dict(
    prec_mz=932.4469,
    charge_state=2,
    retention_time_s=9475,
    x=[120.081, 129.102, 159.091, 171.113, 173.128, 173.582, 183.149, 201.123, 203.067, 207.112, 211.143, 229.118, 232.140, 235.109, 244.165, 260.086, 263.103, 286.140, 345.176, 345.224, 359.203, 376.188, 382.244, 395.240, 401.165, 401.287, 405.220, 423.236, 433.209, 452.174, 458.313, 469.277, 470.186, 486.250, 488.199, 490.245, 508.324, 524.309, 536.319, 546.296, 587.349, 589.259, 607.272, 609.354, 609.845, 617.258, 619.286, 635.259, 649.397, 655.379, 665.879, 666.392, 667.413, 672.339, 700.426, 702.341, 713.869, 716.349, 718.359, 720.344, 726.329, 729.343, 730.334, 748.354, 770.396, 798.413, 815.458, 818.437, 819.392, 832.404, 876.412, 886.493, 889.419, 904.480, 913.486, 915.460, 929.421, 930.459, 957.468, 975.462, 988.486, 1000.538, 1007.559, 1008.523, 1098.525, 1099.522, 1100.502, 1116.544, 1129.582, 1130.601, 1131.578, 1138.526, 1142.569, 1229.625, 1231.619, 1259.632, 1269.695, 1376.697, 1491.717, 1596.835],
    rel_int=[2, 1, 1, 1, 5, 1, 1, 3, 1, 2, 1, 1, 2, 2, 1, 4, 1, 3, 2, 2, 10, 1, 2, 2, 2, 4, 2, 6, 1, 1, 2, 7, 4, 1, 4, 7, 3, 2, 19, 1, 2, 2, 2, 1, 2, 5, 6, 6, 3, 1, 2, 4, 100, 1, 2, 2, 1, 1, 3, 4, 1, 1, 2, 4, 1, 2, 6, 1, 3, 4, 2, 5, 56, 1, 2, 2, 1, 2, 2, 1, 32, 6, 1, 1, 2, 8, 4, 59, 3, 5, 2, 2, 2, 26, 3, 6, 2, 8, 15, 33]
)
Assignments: 120.081 is immonium F | 171.113 is GL internal | 201.123 is LD-CO internal | 203.067 is b2 | 229.118 is LD internal | 235.109 is DF-CO internal | 260.086 is b3 | 263.103 is DF internal | 286.140 is DGL internal | 359.203 is y3 | 376.188 is LDF internal | 401.165 is DGLD internal | 433.209 is GLDF internal | 470.186 is b5-H2O | 488.199 is b5 | 490.245 is y4 | 607.272 is a6 | 617.258 is b6-H2O | 619.286 is y5 | 635.259 is b6 | 718.359 is y6 | 730.334 is b7-H2O | 748.354 is b7 | 832.404 is y7 | 876.412 is b8 | 889.419 is y8 | 957.468 is b9-H2O | 975.462 is b9 | 988.486 is y9 | 1098.525 is y10-H2O | 1099.522 is y10-NH3 | 1116.544 is y10 | 1229.625 is y11 | 1376.697 is y12 | 1491.717 is y13
Possible sequences:
- SDGLDFIQVGNVEMPSR, firm, 99%
Molecular formula: C79H126N22O28S; Mass error: -2.2 ppm; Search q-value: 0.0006; Protein match: Energy-dependent translational throttle protein EttA (ettA, A0A0V8RSY7); Species: Schaalia odontolytica; Measured neutral mass: 1862.879 Da; Order not fixed by the main ion series: S1-D2, P15-R17

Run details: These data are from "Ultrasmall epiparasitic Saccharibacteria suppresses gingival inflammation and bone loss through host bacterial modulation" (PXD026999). The sample comes from Schaalia odontolytica. Conditions of this sample: material: cell wall; medium: brain heart infusion (BHI) broth; time: 24 h growth; extract: mutanolysin-released cell wall proteins. Enzyme: trypsin. The measurements were made on Orbitrap Fusion.